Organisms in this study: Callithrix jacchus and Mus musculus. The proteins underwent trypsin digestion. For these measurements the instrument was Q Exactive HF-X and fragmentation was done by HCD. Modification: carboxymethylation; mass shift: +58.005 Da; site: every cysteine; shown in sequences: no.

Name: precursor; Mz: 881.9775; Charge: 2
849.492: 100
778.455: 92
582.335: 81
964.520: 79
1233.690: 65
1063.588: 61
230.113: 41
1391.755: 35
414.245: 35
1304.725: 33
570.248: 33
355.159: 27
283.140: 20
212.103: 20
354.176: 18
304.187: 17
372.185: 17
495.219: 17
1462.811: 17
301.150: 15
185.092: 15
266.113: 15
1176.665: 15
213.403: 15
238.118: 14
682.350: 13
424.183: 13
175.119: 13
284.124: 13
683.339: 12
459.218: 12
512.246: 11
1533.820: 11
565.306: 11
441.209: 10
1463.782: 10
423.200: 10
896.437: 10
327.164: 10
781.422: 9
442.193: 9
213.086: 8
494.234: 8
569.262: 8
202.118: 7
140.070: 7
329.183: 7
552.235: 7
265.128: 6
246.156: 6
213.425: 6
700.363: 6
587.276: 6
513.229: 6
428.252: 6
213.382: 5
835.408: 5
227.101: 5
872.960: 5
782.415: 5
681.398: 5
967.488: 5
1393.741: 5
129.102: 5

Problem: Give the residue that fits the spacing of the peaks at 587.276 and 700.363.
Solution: That is a gap of 113.087, so it matches leucine or isoleucine (L/I) (residue mass 113.084).

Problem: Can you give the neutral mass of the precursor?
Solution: First m/z − 1.00728, then × 2: 1761.940 Da.

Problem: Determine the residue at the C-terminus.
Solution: Arginine, symbol R.

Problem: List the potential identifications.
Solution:
1) QTAASAGLVDAPVPAPAAR	very high, 99%

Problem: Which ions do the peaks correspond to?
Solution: 175.119 [y1], 246.156 [y2], 414.245 [y4], 582.335 [y6], 681.398 [y7], 778.455 [y8], 849.492 [y9], 964.520 [y10], 1063.588 [y11], 1176.665 [y12], 1233.690 [y13], 1304.725 [y14], 1391.755 [y15], 1462.811 [y16], 1533.820 [y17], 230.113 [b2], 301.150 [b3], 372.185 [b4], 459.218 [b5], 587.276 [b7], 700.363 [b8], 565.306 [y6-NH3], 212.103 [b2-H2O], 213.086 [b2-NH3], 283.140 [b3-H2O], 284.124 [b3-NH3], 354.176 [b4-H2O], 355.159 [b4-NH3], 441.209 [b5-H2O], 442.193 [b5-NH3], 512.246 [b6-H2O], 513.229 [b6-NH3], 569.262 [b7-H2O], 570.248 [b7-NH3], 682.350 [b8-H2O], 683.339 [b8-NH3], 781.422 [b9-H2O], 896.437 [b10-H2O], 967.488 [b11-H2O], 202.118 [a2], 872.960 [precursor-H2O²⁺], 329.183 [internal-SAGL]